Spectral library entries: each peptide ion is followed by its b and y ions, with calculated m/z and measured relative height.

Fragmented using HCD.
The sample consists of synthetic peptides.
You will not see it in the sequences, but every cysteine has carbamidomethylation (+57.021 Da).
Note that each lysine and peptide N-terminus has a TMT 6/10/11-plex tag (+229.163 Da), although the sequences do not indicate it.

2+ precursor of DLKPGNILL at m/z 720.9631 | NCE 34
245.1860	3	y2
345.1971	18	b1
456.7996	2	b4++
458.2812	6	b2
485.3103	5	b5++
542.3318	100	b6++
598.8738	90	b7++
626.3872	10	y6
655.4158	64	b8++
815.5391	11	b3
983.6451	3	y7
1083.6562	3	b6
1096.7291	3	y8

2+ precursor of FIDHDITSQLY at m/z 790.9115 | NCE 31
182.0812	4	y1
295.1652	4	y2
377.2386	3	b1
429.2214	100	b5++
485.7634	36	b6++
490.3227	3	b2
536.2872	24	b7++
579.8033	15	b8++
605.3496	19	b3
643.8326	25	b9++
700.3746	8	b10++
742.4086	9	b4
857.4355	35	b5
970.5195	16	b6
1071.5673	7	b7
1158.5992	4	b8
1286.6578	3	b9

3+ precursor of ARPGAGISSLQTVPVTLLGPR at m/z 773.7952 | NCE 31
175.1190	1	y1
329.1932	3	y3
426.7687	12	y8++
442.2773	1	y4
470.2823	3	b8++
476.3029	1	y9++
513.7983	8	b9++
555.3613	3	y5
570.3403	18	b10++
634.3696	40	b11++
656.4090	8	y6
684.8935	51	b12++
734.4277	42	b13++
755.4774	6	y7
832.4883	1	b15++
852.5253	100	b7
883.0121	1	b16++
883.5121	1	y18++
932.0386	1	y19++
939.5573	3	b8
951.5986	12	y9
1026.5894	4	b9
1052.6462	21	y10
1139.6735	6	b10
1180.7048	11	y11
1267.7321	3	b11
1293.7889	1	y12
1368.7797	3	b12
1467.8481	7	b13

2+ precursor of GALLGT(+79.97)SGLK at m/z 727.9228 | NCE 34
287.1917	24	b1
358.2288	67	b2
376.2757	100	y1
471.3128	93	b3
489.3598	18	y2
546.3813	26	y3
584.3969	70	b4
633.4133	75	y4
641.4184	28	b5
1079.5699	4	b9

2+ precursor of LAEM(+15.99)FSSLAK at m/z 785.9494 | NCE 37
343.2543	100	b1
376.2757	84	y1
414.2914	65	b2
447.3128	63	y2
543.3340	92	b3
560.3969	33	y3
647.4290	44	y4
690.3694	13	b4
734.4610	52	y5
837.4378	6	b5
881.5294	40	y6
924.4698	4	b6
1011.5018	8	b7
1028.5648	5	y7
1124.5859	5	b8
1157.6074	3	y8
1195.6230	6	b9
1228.6445	7	y9

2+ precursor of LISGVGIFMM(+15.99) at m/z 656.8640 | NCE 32
166.0532	81	y1
297.0937	37	y2
343.2543	8	b1
444.1621	7	y3
456.3383	11	b2
543.3704	6	b3
600.3918	10	b4
699.4603	27	b5
756.4817	92	b6
869.5658	100	b7
1016.6342	61	b8
1147.6747	20	b9

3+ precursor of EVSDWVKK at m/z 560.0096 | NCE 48
359.2128	86	b1
367.2704	2	y2++
376.2757	56	y1
416.8047	3	y3++
458.2812	21	b2
509.8443	13	y4++
545.3132	12	b3
610.8738	3	y6++
651.8765	2	b7++
660.3402	100	b4
733.5336	6	y2
832.6021	2	y3
846.4195	20	b5
945.4879	8	b6

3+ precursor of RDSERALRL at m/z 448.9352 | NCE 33
251.1528	9	b2++
314.7163	14	y5++
386.2713	9	b1
422.7536	100	y7++
472.3242	14	y4
480.2671	9	y8++
501.2982	32	b2
529.3012	9	b7++
717.3729	5	b4

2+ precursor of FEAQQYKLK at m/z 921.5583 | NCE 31
376.2757	100	y1
377.2386	57	b1
489.3598	47	y2
505.3441	10	y4++
506.2812	98	b2
569.3734	18	y5++
577.3184	50	b3
633.4027	15	y6++
668.9213	55	y7++
677.3820	65	b7++
705.3769	58	b4
733.4426	34	y8++
733.9240	72	b8++
833.4355	57	b5
846.6177	49	y3
996.4988	43	b6
1009.6810	62	y4
1137.7396	57	y5
1265.7982	45	y6
1336.8353	76	y7
1353.7567	62	b7
1465.8779	51	y8
1466.8408	69	b8

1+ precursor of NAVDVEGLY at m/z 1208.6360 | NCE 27
344.2131	11	b1
415.2502	20	b2
514.3187	39	b3
629.3456	100	b4
728.4140	58	b5
857.4566	83	b6
914.4781	55	b7
1027.5621	94	b8

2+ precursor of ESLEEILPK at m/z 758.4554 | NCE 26
359.2128	16	b1
376.2757	7	y1
446.2448	8	b2
473.3285	100	y2
559.3289	11	b3
586.4125	25	y3
688.3715	19	b4
699.4966	13	y4
817.4141	31	b5
828.5392	13	y5
930.4982	38	b6
957.5818	10	y6
1043.5822	62	b7
1070.6659	4	y7
1157.6979	10	y8

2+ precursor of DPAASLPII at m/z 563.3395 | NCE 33
132.1019	3	y1
245.1860	10	y2
342.2387	48	y3
345.1971	12	b1
455.3228	2	y4
513.2870	5	b3
584.3242	15	b4
671.3562	72	b5
784.4402	100	b6
994.5771	5	b8

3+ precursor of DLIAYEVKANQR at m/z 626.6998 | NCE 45
175.1190	38	y1
303.1775	11	y2
345.1971	100	b1
417.2205	8	y3
423.2614	2	y5++
458.2812	78	b2
472.7956	6	y6++
488.2576	14	y4
537.3169	1	y7++
571.3653	60	b3
618.8485	4	y8++
642.4024	65	b4
654.3671	7	y9++
695.9210	5	b8++
710.9091	3	y10++
731.4395	1	b9++
767.4512	5	y11++
788.4610	7	b10++
805.4657	18	b5
845.5154	5	y5
934.5083	27	b6
944.5839	6	y6
1033.5768	7	b7
1073.6265	7	y7
1236.6898	10	y8
1307.7269	16	y9
1420.8110	3	y10

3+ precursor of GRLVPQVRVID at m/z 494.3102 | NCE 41
134.0448	7	y1
222.1500	50	b2++
247.1288	6	y2
278.6920	9	b3++
287.1917	5	b1
328.2263	24	b4++
376.7527	5	b5++
413.7427	5	y7++
440.7820	69	b6++
443.2928	6	b2
490.3161	28	b7++
502.2984	6	y4
556.3768	5	b3
568.3667	5	b8++
601.3668	18	y5
617.9009	3	b9++
655.4453	7	b4
729.4254	20	y6
826.4781	100	y7
880.5566	9	b6
925.5466	10	y8
979.6250	3	b7
1038.6306	8	y9